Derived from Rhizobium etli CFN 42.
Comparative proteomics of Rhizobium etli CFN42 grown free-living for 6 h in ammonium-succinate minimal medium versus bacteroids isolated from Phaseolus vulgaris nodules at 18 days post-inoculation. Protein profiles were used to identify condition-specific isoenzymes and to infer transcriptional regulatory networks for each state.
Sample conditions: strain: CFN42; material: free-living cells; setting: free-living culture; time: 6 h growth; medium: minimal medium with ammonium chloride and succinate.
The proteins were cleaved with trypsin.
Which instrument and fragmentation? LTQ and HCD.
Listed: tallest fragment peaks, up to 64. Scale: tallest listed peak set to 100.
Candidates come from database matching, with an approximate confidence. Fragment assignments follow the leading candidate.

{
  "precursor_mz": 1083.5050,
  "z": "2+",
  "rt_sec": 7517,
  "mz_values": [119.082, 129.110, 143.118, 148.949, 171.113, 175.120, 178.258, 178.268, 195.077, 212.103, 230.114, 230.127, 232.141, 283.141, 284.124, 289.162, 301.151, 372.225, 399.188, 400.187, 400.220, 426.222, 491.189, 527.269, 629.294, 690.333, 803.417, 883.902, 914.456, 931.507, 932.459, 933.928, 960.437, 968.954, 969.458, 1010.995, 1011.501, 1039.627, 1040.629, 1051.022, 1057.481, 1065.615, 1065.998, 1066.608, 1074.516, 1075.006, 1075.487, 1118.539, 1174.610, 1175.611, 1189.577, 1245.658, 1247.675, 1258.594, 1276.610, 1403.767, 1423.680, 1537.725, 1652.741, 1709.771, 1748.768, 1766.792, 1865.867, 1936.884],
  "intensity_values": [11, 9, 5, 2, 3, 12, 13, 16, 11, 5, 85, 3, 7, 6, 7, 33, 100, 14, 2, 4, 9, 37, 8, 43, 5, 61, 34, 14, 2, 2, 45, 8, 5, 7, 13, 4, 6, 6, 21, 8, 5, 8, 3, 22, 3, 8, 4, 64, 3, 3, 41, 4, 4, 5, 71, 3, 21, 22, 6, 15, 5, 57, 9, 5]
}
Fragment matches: [(175.120, "y1 +R"), (232.141, "y2 +G"), (289.162, "y3 +G"), (426.222, "y4 +H"), (527.269, "y5 +T"), (690.333, "y6 +Y"), (803.417, "y7 +I"), (932.459, "y8 +E"), (1118.539, "y9 +W"), (1189.577, "y10 +A"), (1276.610, "y11 +S"), (1423.680, "y12 +F"), (1537.725, "y13 +N"), (1652.741, "y14 +D"), (1709.771, "y15 +G"), (1766.792, "y16 +G"), (883.902, "y16^2"), (1865.867, "y17 +V"), (1936.884, "y18 +A"), (968.954, "y18^2"), (230.114, "b2 +TQ"), (301.151, "b3 +A"), (400.220, "b4 +V"), (629.294, "b7 +GGD"), (914.456, "y8-18"), (1258.594, "y11-18"), (1748.768, "y16-18"), (960.437, "y18-17^2"), (212.103, "b2-18"), (283.141, "b3-18"), (284.124, "b3-17"), (372.225, "a4"), (143.118, "internal-AV-28"), (171.113, "internal-AV"), (969.458, "y18^2 13C")]
Likeliest peptide: TQAVGGDNFSAWEIYTHGGR (0.99)
Monoisotopic mass: 2164.9926 Da
Mass error: +1.3 ppm
Matched intensity: 81%
Bond coverage: 18 of 19
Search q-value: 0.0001
Residues the ladder does not order: T1-Q2